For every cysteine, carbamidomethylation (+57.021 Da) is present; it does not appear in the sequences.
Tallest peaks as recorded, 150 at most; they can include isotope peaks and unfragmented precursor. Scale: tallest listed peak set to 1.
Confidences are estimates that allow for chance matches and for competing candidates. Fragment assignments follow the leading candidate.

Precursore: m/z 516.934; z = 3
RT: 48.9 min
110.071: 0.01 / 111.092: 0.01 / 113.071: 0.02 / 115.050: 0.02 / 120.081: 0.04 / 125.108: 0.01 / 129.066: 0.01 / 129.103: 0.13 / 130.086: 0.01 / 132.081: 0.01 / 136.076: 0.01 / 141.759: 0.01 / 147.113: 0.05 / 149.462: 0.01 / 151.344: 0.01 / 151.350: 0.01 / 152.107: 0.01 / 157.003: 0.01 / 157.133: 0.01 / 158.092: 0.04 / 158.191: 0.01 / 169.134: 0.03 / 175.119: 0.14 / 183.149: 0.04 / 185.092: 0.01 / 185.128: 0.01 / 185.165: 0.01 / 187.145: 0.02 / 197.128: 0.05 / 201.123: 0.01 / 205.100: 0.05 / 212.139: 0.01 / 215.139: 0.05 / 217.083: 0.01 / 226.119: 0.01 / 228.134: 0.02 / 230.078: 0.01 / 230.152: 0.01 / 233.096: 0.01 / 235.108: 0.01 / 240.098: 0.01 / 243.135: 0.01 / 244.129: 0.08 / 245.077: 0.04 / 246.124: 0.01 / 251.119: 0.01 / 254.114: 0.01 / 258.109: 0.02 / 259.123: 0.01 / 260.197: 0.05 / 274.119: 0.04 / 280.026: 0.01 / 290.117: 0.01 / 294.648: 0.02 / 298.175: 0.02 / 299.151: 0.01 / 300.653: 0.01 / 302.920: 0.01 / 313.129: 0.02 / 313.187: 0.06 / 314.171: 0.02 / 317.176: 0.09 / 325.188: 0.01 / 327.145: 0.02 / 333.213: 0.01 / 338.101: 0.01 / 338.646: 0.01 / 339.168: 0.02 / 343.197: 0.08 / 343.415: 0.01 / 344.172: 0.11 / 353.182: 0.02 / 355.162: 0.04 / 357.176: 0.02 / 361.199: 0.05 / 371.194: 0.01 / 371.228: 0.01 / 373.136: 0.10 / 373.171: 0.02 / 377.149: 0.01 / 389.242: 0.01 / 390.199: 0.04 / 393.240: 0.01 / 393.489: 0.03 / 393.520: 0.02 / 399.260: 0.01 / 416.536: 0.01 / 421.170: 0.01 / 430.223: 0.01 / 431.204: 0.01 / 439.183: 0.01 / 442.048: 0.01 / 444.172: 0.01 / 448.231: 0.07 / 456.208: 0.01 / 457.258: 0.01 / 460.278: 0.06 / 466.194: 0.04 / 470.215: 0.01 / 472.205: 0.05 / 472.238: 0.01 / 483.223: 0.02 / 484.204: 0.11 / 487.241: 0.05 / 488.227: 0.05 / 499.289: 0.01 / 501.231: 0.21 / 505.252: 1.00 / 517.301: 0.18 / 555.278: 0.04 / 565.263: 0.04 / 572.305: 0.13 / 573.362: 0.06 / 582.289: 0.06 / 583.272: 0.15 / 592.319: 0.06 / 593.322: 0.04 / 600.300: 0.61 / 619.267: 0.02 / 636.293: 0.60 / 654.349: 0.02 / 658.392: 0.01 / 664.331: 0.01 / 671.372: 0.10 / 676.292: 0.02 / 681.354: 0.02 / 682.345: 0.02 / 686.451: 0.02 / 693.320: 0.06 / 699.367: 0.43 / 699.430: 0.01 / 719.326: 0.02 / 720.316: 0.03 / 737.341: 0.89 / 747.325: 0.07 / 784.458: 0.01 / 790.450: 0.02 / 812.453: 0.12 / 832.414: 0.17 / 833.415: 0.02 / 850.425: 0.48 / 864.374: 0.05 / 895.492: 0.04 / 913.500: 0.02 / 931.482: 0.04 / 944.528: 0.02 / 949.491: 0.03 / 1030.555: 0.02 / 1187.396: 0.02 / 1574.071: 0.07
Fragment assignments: y1 175.119 | y2 361.199 | y3 448.231 | y4 505.252 | y5 636.293 | y6 737.341 | y7 850.425 | y8 949.491 | b2 244.129 | b3 373.171 | b4 501.231 | b4++ 251.119 | b5 600.300 | b5++ 300.653 | b6 699.367 | b7 812.453 | b8 913.500 | b8++ 457.258 | y1-NH3 158.092 | y2-NH3 344.172 | y3-H2O 430.223 | y3-NH3 431.204 | y4-H2O 487.241 | y4-NH3 488.227 | y5-NH3 619.267 | y6-H2O 719.326 | y6-NH3 720.316 | y7-H2O 832.414 | y8-H2O 931.482 | y9-H2O 1030.555 | b2-H2O 226.119 | b3-H2O 355.162 | b4-H2O 483.223 | b4-NH3 484.204 | b5-H2O 582.289 | b5-NH3 583.272 | b6-H2O 681.354 | b6-NH3 682.345 | b8-H2O 895.492 | a5 572.305 | a6 671.372 | a7 784.458 | internal LT-CO 187.145 | internal LT-H2O 197.128 | internal TM-CO 205.100 | internal LT 215.139 | internal DE-CO 217.083 | internal QV 228.134 | internal TM 233.096 | internal EQ-H2O 240.098 | internal DE 245.077 | internal SW-CO 246.124 | internal EQ 258.109 | internal SW 274.119 | internal TMG 290.117 | internal EQV-H2O 339.168 | internal EQV 357.176 | internal DEQ 373.136 | internal DEQV 472.205 | y7-H2O 13C 833.415
Interpretation: KDEQVVLTMGSWR
Estimated probability: 99%
Competing matches: none
Elemental formula: C67H109N19O21S; Matched intensity: 75%; Cleavages seen: 11 of 12; Protein match: Probable sugar-binding periplasmic protein (FUT82_15225, A0A0B7GUY2); Residues the ladder does not order: K1-D2
Looks chimeric with: GGDFTKEEIIAEIK (3+, m/z 517.27): b2 115.050 | y1 147.113 | b3 230.078 | y2 260.197 | b4 377.149 | y3 389.242 | y4 460.278 | y5 573.362 | b8 864.374 | y8 944.528

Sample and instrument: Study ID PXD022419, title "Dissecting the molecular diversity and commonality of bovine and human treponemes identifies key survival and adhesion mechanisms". Sample details: organism: Treponema phagedenis; material: cell pellet. Digestion of the proteins employed trypsin. Instrument = Q Exactive.